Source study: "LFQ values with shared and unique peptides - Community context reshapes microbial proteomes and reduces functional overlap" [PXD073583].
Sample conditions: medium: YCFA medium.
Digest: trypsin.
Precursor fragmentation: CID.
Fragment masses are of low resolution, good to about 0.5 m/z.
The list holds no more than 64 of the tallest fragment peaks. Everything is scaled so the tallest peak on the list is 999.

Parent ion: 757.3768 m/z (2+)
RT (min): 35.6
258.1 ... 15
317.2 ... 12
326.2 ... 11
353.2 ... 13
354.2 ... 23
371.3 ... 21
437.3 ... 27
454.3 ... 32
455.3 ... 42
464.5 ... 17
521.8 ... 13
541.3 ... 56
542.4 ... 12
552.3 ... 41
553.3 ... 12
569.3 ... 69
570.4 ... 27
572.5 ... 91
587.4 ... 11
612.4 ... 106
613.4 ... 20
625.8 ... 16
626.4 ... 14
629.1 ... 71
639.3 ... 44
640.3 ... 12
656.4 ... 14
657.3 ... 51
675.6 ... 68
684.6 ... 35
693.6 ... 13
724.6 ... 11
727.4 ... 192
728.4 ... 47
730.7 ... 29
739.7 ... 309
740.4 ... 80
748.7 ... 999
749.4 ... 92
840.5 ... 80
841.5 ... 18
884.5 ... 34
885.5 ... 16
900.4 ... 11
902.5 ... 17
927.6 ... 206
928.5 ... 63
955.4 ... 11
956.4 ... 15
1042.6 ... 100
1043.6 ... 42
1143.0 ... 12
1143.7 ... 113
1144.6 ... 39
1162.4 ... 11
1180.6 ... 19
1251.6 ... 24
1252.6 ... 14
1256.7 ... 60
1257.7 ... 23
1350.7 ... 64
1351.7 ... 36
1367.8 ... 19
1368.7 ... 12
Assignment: QEITDSIDASHAVK
Probability correct: 99%
Other contenders: none
Modifications: none
Calculated monoisotopic mass: 1512.7420 Da
Error: -2.0 ppm
Matched intensity: 71%
Backbone bonds with an ion: 9 of 13
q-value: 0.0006
From protein: M18 family aminopeptidase (SAMN02745229_02352, A0A1M5ZKM1)
Protein positions: 231-244
Order not shown by the fragments: Q1-E2, S10-H11, A12-K14
Peak assignments:
m/z 317.2: y3
m/z 354.2: b3-17
m/z 371.3: b3
m/z 437.3: y4-17
m/z 455.3: b4-17
m/z 541.3: y5
m/z 542.4: y5 13C
m/z 569.3: b5-18
m/z 572.5: y11^2
m/z 612.4: y6
m/z 613.4: y6 13C
m/z 629.1: y12^2
m/z 657.3: b6-17
m/z 727.4: y7
m/z 728.4: y7 13C
m/z 748.7: parent-18^2
m/z 840.5: y8
m/z 841.5: y8 13C
m/z 884.5: b8-18
m/z 927.6: y9
m/z 928.5: y9 13C
m/z 1042.6: y10
m/z 1143.7: y11
m/z 1144.6: y11 13C
m/z 1251.6: b12-17
m/z 1252.6: b12-17 13C
m/z 1256.7: y12
m/z 1257.7: y12 13C
m/z 1350.7: b13-17
m/z 1351.7: b13-17 13C